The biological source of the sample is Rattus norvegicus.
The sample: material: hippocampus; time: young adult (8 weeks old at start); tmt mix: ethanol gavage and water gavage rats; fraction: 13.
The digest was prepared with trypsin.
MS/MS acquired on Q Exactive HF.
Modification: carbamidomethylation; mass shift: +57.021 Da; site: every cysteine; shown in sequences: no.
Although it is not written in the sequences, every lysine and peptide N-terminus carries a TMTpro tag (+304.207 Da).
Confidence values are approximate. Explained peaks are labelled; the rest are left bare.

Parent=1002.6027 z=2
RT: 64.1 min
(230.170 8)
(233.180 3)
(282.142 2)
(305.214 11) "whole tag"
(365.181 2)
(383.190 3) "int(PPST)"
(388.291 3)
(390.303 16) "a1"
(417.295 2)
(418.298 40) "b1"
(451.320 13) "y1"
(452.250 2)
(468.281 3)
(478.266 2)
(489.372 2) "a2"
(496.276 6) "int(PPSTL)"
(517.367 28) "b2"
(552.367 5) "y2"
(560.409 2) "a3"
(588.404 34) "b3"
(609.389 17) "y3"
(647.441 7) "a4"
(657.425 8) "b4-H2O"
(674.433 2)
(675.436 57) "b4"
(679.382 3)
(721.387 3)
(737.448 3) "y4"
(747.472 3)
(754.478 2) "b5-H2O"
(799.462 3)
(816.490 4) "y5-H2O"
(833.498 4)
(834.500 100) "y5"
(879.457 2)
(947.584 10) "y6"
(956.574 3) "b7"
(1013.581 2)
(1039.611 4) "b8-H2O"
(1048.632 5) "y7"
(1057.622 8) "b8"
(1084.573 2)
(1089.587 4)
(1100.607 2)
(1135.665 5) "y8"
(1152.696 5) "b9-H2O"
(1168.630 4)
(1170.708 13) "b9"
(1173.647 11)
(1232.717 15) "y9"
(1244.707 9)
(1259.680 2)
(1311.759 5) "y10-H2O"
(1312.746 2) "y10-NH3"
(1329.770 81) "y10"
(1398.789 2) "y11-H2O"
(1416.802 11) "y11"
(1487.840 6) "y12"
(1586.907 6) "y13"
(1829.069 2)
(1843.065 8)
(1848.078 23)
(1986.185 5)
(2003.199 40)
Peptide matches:
1. IVASPPSTLPQGTK | 99%
PTMs: only the fixed ones
Molecular formula: C78[13C]14H156N18[15N]4O26
Explained intensity: 77%
Backbone bonds with an ion: 13 of 13
From protein: Cortactin-binding protein 2 (Cttnbp2, Q2IBD4)
Organism: Rattus norvegicus
Order not fixed by the main ion series: none